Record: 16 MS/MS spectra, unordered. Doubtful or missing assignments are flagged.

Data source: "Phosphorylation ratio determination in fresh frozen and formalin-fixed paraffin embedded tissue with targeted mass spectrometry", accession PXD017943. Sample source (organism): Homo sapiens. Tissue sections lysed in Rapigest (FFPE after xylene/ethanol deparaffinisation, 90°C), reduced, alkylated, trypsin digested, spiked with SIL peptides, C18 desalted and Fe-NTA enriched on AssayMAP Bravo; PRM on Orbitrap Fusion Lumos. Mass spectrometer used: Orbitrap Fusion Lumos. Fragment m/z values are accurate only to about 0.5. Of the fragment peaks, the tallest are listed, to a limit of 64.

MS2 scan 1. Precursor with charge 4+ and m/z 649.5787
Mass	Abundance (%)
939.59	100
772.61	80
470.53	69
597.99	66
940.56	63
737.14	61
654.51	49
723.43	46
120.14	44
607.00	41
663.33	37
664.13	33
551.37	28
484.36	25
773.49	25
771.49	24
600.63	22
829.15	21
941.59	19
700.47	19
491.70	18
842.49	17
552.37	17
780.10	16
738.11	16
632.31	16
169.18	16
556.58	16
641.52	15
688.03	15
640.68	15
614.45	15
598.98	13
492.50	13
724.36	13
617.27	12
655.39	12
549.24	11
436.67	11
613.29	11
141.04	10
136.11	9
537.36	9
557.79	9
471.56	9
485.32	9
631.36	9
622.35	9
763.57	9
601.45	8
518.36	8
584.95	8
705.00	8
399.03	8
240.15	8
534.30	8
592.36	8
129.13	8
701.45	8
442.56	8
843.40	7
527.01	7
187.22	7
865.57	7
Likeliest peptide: RRGSSGS[+79.9663]VDETLFALPAASEPVIR
Confidence: speculative
Alternatives: RRGSS[+79.9663]GSVDETLFALPAASEPVIR (speculative); RRGS[+79.9663]SGSVDETLFALPAASEPVIR (speculative)
Localization is not certain.
Organism: Homo sapiens
Peak labels for the leading candidate: y_9 = 939.59, b_14++ = 772.61, y_9++ = 470.53, y_9 isotope = 940.56, b_13++ or b_21+++ = 737.14, b_12-H2O++ = 654.51, b_14-H3PO4++ = 723.43, immonium F = 120.14, b_11++ = 607.00, b_12++ = 663.33, y_4 = 484.36, y_7 = 771.49, b_15++ = 829.15, y_6 = 700.47, b_9++ or b_13+++ = 491.70, y_8 = 842.49, b_15-H3PO4++ = 780.10, b_10++ = 556.58, b_13-H3PO4++ = 688.03, b_12-H3PO4++ = 614.45, y_5 = 613.29, y_4 isotope = 485.32, b_14-H2O++ = 763.57, a_1 = 129.13, y_6 isotope = 701.45, y_8 isotope = 843.40, y_10++ = 527.01

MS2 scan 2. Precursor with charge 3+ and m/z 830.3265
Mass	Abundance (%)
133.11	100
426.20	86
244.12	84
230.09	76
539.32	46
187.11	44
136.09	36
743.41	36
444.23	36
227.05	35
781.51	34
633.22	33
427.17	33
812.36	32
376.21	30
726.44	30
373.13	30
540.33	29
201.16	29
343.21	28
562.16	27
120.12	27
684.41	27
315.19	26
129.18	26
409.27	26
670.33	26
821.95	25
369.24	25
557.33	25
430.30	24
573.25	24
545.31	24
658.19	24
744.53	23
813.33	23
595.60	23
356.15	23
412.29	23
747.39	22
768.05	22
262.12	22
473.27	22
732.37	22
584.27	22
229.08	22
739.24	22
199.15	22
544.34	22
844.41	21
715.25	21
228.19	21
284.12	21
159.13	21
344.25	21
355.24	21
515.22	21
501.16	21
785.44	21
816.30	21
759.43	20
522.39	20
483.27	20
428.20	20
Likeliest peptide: DNLTLWTSDT[+79.9663]QGDEAEAGEGGEN
Confidence: tentative
Alternatives: DNLTLWTS[+79.9663]DTQGDEAEAGEGGEN (tentative); DNLTLWT[+79.9663]SDTQGDEAEAGEGGEN (speculative)
Localization is not certain.
Organism: Homo sapiens
Peak labels for the leading candidate: y_1 = 133.11, b_4-H2O = 426.20, b_2 = 230.09, b_5-H2O = 539.32, b_6 = 743.41, b_4 = 444.23, y_7 = 633.22, b_4-H2O isotope = 427.17, y_4 = 376.21, b_3 = 343.21, y_6 = 562.16, a_3 = 315.19, b_5 = 557.33, y_2 = 262.12, b_7 = 844.41, immonium W = 159.13, y_9-NH3 = 816.30

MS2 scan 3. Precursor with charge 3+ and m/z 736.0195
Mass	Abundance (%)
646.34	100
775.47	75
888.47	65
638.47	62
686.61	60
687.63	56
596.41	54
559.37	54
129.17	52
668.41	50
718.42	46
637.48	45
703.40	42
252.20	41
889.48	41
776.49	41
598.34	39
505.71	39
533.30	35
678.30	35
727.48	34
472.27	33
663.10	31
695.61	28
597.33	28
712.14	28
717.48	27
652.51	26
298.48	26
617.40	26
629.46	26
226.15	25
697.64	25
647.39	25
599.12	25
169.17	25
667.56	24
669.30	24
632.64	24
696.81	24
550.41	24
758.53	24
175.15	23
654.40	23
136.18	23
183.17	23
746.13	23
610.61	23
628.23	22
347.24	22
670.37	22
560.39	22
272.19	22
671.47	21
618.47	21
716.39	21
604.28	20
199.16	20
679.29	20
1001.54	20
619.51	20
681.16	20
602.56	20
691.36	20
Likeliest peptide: SDSQQAVKS[+79.9663]PPLLESPDATR
Confidence: good
Precursor mass error: +2.4 ppm
Organism: Homo sapiens
Peak labels: y_6 = 646.34, y_7 = 775.47, y_8 = 888.47, y_5 = 559.37, p-H3PO4+++ = 703.40, y_8 isotope = 889.48, y_7 isotope = 776.49, y_11++ = 598.34, b_10-H3PO4++ = 505.71, b_6 = 617.40, y_6 isotope = 647.39, b_13-H3PO4++ = 667.56, y_1 = 175.15, y_13++ = 746.13, y_3 = 347.24, y_5 isotope = 560.39, b_3-H2O = 272.19, b_7 or b_13++ = 716.39, y_9 = 1001.54

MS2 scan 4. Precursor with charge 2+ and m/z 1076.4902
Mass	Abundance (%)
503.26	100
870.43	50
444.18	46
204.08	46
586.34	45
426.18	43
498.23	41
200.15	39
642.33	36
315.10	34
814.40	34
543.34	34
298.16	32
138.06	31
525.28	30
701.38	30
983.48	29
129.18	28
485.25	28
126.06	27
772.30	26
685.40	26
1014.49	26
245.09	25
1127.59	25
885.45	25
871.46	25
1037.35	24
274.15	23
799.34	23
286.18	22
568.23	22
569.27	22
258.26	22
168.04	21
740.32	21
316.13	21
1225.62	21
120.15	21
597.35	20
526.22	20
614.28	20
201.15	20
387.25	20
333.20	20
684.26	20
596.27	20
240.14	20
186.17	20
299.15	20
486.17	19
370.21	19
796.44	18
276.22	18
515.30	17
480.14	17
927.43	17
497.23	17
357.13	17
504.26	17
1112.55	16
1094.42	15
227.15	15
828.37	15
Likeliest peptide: EDAQVAAEILEIADT[+79.9663]PSGDK
Confidence: good
Alternatives: EDAQVAAEILEIADTPS[+79.9663]GDK (speculative)
Localization is not certain.
Precursor mass error: +1.8 ppm
Organism: Homo sapiens
Peak labels for the leading candidate: y_5 = 503.26, y_8 = 870.43, b_4 = 444.18, y_6-H3PO4 = 586.34, b_4-H2O = 426.18, b_8 = 814.40, b_5 = 543.34, b_3-H2O = 298.16, b_5-H2O = 525.28, y_7-H3PO4 = 701.38, y_9 = 983.48, y_1-H2O = 129.18, y_5-H2O = 485.25, b_7 = 685.40, y_10-H3PO4 = 1014.49, b_2 = 245.09, y_11-H3PO4 = 1127.59, y_9-H3PO4 = 885.45, y_8 isotope = 871.46, y_7 = 799.34, b_3 = 316.13, y_11 = 1225.62, b_6-NH3 = 597.35, b_6 = 614.28, y_6 = 684.26, b_6-H2O = 596.27, b_8-H2O = 796.44, a_5 = 515.30, b_9 = 927.43, y_5 isotope = 504.26, y_10 = 1112.55, b_2-H2O = 227.15

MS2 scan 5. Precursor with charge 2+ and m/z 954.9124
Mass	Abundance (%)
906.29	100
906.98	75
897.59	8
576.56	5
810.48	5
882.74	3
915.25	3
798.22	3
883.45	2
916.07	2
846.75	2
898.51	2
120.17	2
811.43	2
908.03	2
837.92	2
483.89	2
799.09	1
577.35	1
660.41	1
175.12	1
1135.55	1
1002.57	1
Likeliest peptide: unassigned

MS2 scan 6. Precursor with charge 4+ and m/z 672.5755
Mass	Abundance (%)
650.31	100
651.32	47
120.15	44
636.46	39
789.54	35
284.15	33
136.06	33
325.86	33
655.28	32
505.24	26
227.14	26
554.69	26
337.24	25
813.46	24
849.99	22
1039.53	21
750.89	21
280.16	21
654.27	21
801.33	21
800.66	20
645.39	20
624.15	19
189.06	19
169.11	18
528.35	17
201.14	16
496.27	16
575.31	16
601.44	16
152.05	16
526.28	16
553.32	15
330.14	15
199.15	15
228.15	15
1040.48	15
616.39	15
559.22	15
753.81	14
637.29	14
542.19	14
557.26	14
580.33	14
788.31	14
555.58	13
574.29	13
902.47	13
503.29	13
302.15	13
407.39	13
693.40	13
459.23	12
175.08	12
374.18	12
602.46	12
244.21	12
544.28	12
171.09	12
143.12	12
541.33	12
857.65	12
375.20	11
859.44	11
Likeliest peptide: STLINSLFLTDLYS[+79.9663]PEYPGPSHR
Confidence: good
Precursor mass error: +1.8 ppm
Organism: Homo sapiens
Peak labels: y_6 = 650.31, y_6 isotope = 651.32, immonium F = 120.15, y_11-H3PO4++ = 636.46, b_3-H2O = 284.15, immonium Y = 136.06, y_6++ = 325.86, y_7 = 813.46, y_14++ = 849.99, y_9 = 1039.53, b_2 = 189.06, y_4 = 496.27, y_5 = 553.32, y_9 isotope = 1040.48, b_6 = 616.39, b_3 = 302.15, y_7++ = 407.39, y_1 = 175.08, b_2-H2O = 171.09, y_15-H3PO4++ = 857.65, b_8-NH3 = 859.44

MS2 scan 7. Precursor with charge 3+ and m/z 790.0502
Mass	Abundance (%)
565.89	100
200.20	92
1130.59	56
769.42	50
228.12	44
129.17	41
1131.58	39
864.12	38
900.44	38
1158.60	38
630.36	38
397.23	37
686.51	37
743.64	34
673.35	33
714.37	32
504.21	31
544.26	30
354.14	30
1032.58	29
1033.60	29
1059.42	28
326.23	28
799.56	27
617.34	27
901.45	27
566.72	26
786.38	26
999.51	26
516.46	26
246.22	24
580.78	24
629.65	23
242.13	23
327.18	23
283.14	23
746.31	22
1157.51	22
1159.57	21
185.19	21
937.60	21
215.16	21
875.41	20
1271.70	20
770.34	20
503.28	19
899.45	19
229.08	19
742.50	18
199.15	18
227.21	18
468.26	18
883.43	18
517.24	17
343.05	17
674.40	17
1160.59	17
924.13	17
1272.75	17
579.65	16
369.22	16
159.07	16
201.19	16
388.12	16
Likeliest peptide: AS[+79.9663]GQAFELILKPPS[+79.9663]PISEAPR
Confidence: good
Precursor mass error: +0.5 ppm
Organism: Homo sapiens
Peak labels: y_10++ = 565.89, y_10 = 1130.59, y_7 = 769.42, y_10 isotope = 1131.58, y_15++ = 864.12, b_17-H3PO4++ = 900.44, b_5-H3PO4 = 397.23, y_12++ = 686.51, b_7-H3PO4 = 673.35, b_6-H3PO4 = 544.26, y_10-H3PO4 = 1032.58, b_4-H3PO4 or y_3-NH3 = 326.23, y_14++ = 799.56, b_8-H3PO4 = 786.38, y_16++ = 937.60, y_7 isotope = 770.34, b_9-H3PO4 = 899.45, y_3 = 343.05, b_7-H3PO4 isotope = 674.40, y_17-H3PO4++ = 924.13

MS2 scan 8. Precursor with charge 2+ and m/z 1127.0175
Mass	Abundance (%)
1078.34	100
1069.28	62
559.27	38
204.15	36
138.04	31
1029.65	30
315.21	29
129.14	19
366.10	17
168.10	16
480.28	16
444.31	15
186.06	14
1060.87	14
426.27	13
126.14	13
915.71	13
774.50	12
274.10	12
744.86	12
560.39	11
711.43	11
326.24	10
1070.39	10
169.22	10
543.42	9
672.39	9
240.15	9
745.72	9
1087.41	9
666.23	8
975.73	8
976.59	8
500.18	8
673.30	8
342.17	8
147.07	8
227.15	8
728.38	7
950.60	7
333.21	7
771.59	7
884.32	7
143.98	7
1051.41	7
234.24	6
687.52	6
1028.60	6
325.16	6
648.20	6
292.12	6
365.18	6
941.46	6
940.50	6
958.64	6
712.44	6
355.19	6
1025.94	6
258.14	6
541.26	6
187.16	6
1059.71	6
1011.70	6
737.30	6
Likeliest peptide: KGNAEGSS[+79.9663]DEEGKLVIDEPAK
Confidence: tentative
Alternatives: KGNAEGS[+79.9663]SDEEGKLVIDEPAK (tentative)
Localization is not certain.
Organism: Homo sapiens
Peak labels for the leading candidate: p-H3PO4++ = 1078.34, y_10 = 1069.28, y_5 = 559.27, y_3 = 315.21, y_1-H2O = 129.14, b_2-H2O = 168.10, y_4 = 444.31, b_2 = 186.06, y_4-H2O = 426.27, y_5 isotope = 560.39, y_10 isotope = 1070.39, y_6 = 672.39, b_5 = 500.18, y_1 = 147.07, y_7 = 771.59, y_8 = 884.32, y_5-H2O = 541.26

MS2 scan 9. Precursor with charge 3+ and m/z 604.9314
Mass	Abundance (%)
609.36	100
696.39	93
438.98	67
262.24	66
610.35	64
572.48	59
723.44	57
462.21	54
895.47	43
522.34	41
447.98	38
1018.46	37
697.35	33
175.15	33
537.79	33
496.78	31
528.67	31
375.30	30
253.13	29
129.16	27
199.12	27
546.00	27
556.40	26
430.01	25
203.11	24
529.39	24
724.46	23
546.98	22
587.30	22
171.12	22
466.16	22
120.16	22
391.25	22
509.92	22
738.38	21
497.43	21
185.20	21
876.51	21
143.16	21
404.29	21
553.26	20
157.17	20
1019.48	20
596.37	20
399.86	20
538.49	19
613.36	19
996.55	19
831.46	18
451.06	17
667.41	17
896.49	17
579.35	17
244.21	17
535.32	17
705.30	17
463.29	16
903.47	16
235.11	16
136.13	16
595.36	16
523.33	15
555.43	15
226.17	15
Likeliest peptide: AVTHTS[+79.9663]PEDVSFAESR
Confidence: fair
Alternatives: AVTHT[+79.9663]SPEDVSFAESR (speculative); AVT[+79.9663]HTSPEDVSFAESR (speculative)
Localization is not certain.
Organism: Homo sapiens
Peak labels for the leading candidate: y_5 = 609.36, y_6 = 696.39, y_2 = 262.24, p-H3PO4+++ = 572.48, y_4 = 462.21, b_9 = 1018.46, y_6 isotope = 697.35, y_1 = 175.15, b_2 = 171.12, immonium F = 120.16, y_3 = 391.25, b_9++ = 509.92, a_2 = 143.16, y_1-H2O = 157.17, b_9 isotope = 1019.48, b_12-H2O++ = 667.41, b_6-H3PO4 = 579.35, a_3 or y_2-H2O = 244.21, y_4 isotope = 463.29, b_8 = 903.47

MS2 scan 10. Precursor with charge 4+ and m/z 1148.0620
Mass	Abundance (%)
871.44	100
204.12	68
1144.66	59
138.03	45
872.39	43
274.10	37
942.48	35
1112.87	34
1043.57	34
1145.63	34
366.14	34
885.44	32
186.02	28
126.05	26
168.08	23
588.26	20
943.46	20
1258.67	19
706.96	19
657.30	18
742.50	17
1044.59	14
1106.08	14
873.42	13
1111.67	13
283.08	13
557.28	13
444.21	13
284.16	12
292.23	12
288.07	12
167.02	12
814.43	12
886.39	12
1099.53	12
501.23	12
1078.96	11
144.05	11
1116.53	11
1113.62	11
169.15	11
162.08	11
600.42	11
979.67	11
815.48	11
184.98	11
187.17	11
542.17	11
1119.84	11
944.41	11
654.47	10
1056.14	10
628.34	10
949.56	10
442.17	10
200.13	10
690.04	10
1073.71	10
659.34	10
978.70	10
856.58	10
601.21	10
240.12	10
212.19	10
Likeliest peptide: KEAIDAWAPYLPQYIDHVIS[+79.9663]PGVTSEAAQTITTAPDASGPEAK
Confidence: tentative
Alternatives: KEAIDAWAPYLPQYIDHVISPGVTS[+79.9663]EAAQTITTAPDASGPEAK (speculative); KEAIDAWAPYLPQYIDHVISPGVT[+79.9663]SEAAQTITTAPDASGPEAK (speculative); KEAIDAWAPYLPQYIDHVISPGVTSEAAQT[+79.9663]ITTAPDASGPEAK (speculative)
Localization is not certain.
Organism: Homo sapiens
Peak labels for the leading candidate: y_9 = 871.44, y_12 = 1144.66, y_9 isotope = 872.39, y_10 = 942.48, b_19++ = 1112.87, y_11 = 1043.57, b_8 = 885.44, y_6 = 588.26, y_10 isotope = 943.46, b_11 = 1258.67, b_13++ = 742.50, y_11 isotope = 1044.59, b_5 = 557.28, y_4 = 444.21, b_7 = 814.43, b_8 isotope = 886.39, y_5 = 501.23, b_18++ = 1056.14, b_6 = 628.34, b_4 = 442.17, y_2-H2O = 200.13, y_7 = 659.34, b_2-H2O = 240.12

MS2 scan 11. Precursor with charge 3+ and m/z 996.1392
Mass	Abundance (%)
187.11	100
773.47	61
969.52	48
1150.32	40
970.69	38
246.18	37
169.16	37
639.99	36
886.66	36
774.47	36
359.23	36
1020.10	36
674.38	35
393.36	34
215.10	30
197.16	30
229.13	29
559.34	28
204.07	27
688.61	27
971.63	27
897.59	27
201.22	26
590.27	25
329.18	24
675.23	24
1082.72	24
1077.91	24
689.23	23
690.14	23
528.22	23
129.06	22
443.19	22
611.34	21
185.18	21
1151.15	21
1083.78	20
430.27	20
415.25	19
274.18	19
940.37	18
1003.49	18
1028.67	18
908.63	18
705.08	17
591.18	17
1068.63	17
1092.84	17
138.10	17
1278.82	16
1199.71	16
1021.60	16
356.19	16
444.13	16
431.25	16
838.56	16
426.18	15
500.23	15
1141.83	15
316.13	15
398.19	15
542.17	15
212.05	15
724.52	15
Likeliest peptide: DVNNFDQDFTREEPVLT[+79.9663]LVDEAIVK
Confidence: fair
Alternatives: DVNNFDQDFT[+79.9663]REEPVLTLVDEAIVK (speculative)
Localization is not certain.
Organism: Homo sapiens
Peak labels for the leading candidate: a_2 = 187.11, y_7 = 773.47, y_9-H3PO4 = 969.52, y_20-H3PO4++ = 1150.32, y_9-H3PO4 isotope = 970.69, y_2 = 246.18, y_12-H3PO4++ = 639.99, y_8 = 886.66, y_7 isotope = 774.47, y_3 = 359.23, y_17++ = 1020.10, y_6 = 674.38, b_2 = 215.10, b_2-H2O = 197.16, y_2-NH3 = 229.13, y_5 = 559.34, y_16-H3PO4++ = 897.59, b_5 = 590.27, b_3 = 329.18, y_10-H3PO4 = 1082.72, y_18++ = 1077.91, y_12++ = 689.23, y_1-H2O = 129.06, b_4 = 443.19, y_10-H3PO4 isotope = 1083.78, y_4 = 430.27, a_4 = 415.25, y_18-H3PO4++ = 1028.67, y_18-H2O++ = 1068.63, b_4-NH3 = 426.18, y_19++ = 1141.83

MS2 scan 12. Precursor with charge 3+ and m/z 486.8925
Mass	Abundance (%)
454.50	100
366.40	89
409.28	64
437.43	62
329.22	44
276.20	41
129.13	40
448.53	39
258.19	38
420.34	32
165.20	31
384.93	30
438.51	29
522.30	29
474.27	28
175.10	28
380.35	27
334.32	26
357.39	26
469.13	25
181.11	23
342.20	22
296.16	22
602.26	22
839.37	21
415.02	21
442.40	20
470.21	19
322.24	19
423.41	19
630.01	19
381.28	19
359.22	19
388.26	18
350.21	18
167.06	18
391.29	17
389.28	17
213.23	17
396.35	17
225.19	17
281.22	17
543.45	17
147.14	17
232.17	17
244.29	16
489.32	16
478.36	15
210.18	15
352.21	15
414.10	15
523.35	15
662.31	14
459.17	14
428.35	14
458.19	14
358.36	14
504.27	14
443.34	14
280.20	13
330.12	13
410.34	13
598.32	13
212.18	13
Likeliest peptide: HSAILAS[+79.9663]PNPDEK
Confidence: firm
Precursor mass error: +0.3 ppm
Organism: Homo sapiens
Peak labels: p-H3PO4+++ = 454.50, b_4 = 409.28, b_9-H3PO4++ = 437.43, y_2 = 276.20, y_1-H2O = 129.13, y_2-H2O = 258.19, y_8-H3PO4++ or b_8-H2O++ = 420.34, y_7-H3PO4++ = 384.93, b_5 = 522.30, b_8-H3PO4++ = 380.35, y_8++ = 469.13, b_3 = 296.16, y_5 = 602.26, y_8-H3PO4 or b_8-H2O = 839.37, y_6++ = 350.21, y_3 = 391.29, b_2 = 225.19, b_11-H3PO4++ = 543.45, y_1 = 147.14, b_5-H2O = 504.27, b_4 isotope = 410.34

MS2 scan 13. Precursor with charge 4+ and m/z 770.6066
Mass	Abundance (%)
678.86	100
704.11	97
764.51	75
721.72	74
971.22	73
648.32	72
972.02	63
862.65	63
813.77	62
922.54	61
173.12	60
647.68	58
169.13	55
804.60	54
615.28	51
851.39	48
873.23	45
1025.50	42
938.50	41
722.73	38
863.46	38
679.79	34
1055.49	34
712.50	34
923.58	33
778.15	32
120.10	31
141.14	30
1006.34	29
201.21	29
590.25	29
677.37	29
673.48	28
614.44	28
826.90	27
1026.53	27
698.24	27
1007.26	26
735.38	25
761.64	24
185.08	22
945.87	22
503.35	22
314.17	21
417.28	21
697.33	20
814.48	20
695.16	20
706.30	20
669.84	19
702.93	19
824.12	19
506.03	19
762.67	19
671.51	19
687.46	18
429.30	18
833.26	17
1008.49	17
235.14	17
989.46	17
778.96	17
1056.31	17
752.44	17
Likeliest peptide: none found

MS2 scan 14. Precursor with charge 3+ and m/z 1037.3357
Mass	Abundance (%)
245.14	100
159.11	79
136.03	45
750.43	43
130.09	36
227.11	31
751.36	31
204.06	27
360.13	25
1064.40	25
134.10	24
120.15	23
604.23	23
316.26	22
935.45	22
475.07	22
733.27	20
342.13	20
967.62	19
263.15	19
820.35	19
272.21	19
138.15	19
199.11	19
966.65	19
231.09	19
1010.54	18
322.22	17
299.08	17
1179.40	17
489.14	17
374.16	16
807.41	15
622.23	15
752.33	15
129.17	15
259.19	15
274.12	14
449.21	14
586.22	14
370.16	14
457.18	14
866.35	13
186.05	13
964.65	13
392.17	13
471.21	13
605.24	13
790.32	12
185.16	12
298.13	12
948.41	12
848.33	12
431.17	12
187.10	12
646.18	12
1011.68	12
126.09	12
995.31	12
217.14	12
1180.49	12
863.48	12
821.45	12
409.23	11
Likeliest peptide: unassigned

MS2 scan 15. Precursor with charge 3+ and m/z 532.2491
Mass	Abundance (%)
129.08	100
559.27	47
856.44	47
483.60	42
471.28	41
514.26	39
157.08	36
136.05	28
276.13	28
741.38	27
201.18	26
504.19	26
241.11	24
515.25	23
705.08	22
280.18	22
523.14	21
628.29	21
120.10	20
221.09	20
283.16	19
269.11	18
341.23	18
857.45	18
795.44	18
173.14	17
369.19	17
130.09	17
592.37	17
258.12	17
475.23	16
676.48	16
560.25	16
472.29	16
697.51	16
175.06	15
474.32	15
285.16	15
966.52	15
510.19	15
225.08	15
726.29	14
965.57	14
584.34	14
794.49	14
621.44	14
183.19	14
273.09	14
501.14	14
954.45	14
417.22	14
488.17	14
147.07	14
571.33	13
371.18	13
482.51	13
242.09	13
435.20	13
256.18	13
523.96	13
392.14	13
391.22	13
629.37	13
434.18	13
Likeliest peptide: GVVTNGLDLS[+79.9663]PADEK
Confidence: firm
Precursor mass error: -2.0 ppm
Organism: Homo sapiens
Peak labels: a_2 or y_1-H2O = 129.08, y_5 = 559.27, y_8-H3PO4 = 856.44, b_5 = 471.28, y_10-H3PO4++ = 514.26, b_2 = 157.08, y_2 = 276.13, y_7-H3PO4 = 741.38, y_6-H3PO4 = 628.29, y_8-H3PO4 isotope = 857.45, y_2-H2O = 258.12, y_5 isotope = 560.25, b_5 isotope = 472.29, y_6 = 726.29, y_12-H3PO4++ = 621.44, y_8 = 954.45, y_1 = 147.07, b_9++ = 435.20, b_3 = 256.18, y_3 = 391.22

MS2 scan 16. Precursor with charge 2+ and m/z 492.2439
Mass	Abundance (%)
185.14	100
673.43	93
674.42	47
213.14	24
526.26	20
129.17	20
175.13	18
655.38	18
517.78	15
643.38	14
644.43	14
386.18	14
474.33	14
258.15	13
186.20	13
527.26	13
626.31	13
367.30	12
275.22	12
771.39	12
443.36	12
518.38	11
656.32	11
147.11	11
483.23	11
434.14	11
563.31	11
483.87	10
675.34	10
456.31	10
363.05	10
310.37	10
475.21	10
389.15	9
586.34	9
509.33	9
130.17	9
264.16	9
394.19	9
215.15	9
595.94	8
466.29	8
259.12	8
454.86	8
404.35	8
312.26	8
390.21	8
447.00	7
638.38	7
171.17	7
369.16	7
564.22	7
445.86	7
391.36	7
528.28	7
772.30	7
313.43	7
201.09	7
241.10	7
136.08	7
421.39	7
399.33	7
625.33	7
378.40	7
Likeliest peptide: VISS[+79.9663]IEQK
Confidence: tentative
Alternatives: VLSS[+79.9663]IEQK (speculative); VLS[+79.9663]SIEQK (speculative)
Peak labels for the leading candidate: a_2 = 185.14, y_6-H3PO4 = 673.43, y_6-H3PO4 isotope = 674.42, b_2 = 213.14, y_1-H2O = 129.17, y_6++ or y_3-H2O = 386.18, y_2-NH3 = 258.15, y_2 = 275.22, y_6 = 771.39, y_1 = 147.11, p-H2O++ = 483.23, y_5-H3PO4 = 586.34, y_3 = 404.35, b_4-H3PO4 = 369.16, y_6 isotope = 772.30